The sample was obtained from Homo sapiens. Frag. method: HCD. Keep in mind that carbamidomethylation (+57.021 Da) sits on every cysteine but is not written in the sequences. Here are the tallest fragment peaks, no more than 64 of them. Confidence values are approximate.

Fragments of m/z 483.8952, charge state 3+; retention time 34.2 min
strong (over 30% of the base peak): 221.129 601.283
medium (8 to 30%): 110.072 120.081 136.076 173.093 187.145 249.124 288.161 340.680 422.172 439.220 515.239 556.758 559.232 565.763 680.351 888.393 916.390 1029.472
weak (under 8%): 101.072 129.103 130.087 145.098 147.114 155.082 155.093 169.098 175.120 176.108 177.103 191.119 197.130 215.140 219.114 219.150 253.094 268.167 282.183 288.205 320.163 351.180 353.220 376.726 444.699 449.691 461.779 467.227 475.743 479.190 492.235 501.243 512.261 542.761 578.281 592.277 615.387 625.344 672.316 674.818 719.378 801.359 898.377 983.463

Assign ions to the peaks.
221.129 = a2; 601.283 = y10 2+; 120.081 = imm. F; 249.124 = b2; 559.232 = y4; 422.172 = y3; 110.072 = imm. H; 565.763 = y9 2+; 888.393 = y7; 556.758 = y9-H2O 2+; 672.316 = y5; 801.359 = y6; 147.114 = y1; 191.119 = internal FA-CO; 467.227 = internal SELH; 592.277 = y10-H2O 2+; 674.818 = y11 2+; 129.103 = y1-H2O; 501.243 = y8 2+; 219.114 = internal FA; 492.235 = y8-H2O 2+; 320.163 = b3; 130.087 = y1-NH3; 444.699 = y7 2+; 983.463 = y8-H2O

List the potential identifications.
TFAQ[+0.9840]LSELHCDK - very high